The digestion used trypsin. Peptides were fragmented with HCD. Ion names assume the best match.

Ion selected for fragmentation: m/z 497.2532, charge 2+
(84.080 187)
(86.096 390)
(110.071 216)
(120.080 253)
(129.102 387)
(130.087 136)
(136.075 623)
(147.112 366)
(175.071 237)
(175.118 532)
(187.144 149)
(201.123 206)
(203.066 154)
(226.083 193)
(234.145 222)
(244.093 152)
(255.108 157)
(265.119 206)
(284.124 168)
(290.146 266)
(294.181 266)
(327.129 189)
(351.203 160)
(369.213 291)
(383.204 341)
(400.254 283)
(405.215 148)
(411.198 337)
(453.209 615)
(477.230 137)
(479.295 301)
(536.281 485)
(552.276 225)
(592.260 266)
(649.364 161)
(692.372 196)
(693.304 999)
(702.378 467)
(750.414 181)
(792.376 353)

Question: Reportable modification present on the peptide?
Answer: No, there is none to report.

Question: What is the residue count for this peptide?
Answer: A total of 8 residues.

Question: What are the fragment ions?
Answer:
* 147.11 = y1
* 294.18 = y2
* 536.28 = y4
* 649.36 = y5
* 750.41 = y6
* 244.09 = b2
* 129.10 = y1-18
* 130.09 = y1-17
* 405.22 = y3-17
* 226.08 = b2-18
* 327.13 = b3-18
* 84.08 = imm. K-17
* 86.10 = imm. L/I
* 120.08 = imm. F

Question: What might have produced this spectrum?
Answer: ENTLNQFK
Confidence: 0.99

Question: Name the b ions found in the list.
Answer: b2.

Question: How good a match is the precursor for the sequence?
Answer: The mass error is -0.9 ppm, as the calculated m/z is 497.2536.

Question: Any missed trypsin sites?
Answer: Missed cleavages: none.